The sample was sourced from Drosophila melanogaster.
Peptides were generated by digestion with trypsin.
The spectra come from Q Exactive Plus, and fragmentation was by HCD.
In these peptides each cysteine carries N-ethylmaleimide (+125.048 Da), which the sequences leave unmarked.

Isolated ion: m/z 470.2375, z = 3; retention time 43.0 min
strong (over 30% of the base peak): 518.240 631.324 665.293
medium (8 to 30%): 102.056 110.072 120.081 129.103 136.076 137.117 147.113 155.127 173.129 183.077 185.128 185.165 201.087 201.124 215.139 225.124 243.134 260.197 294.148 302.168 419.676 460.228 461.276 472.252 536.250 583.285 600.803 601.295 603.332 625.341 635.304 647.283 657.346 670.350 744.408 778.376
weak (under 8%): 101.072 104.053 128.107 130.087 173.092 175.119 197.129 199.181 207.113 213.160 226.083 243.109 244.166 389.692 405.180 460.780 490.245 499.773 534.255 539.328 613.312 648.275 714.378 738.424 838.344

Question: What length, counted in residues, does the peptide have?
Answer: It contains 11 residues.

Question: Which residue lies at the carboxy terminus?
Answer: Lysine [K].

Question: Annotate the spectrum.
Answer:
| m/z | ion |
|---|---|
| 147.113 | y1 |
| 294.148 | y2 |
| 536.250 | y4 |
| 665.293 | y5 |
| 778.376 | y6 |
| 389.692 | y6^2 |
| 518.240 | b4 |
| 631.324 | b5 |
| 744.408 | b6 |
| 129.103 | y1-H2O |
| 130.087 | y1-NH3 |
| 405.180 | y3-NH3 |
| 472.252 | y4-CH4SO |
| 601.295 | y5-CH4SO |
| 647.283 | y5-H2O |
| 714.378 | y6-CH4SO |
| 613.312 | b5-H2O |
| 490.245 | a4 |
| 603.332 | a5 |
| 101.072 | immonium Q |
| 102.056 | immonium E |
| 104.053 | immonium M |

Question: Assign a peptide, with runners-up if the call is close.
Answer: TRMELLENQM(ox)K 0.99

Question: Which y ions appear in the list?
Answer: y1, y2, y4, y5 and y6.

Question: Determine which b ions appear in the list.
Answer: b4, b5 and b6.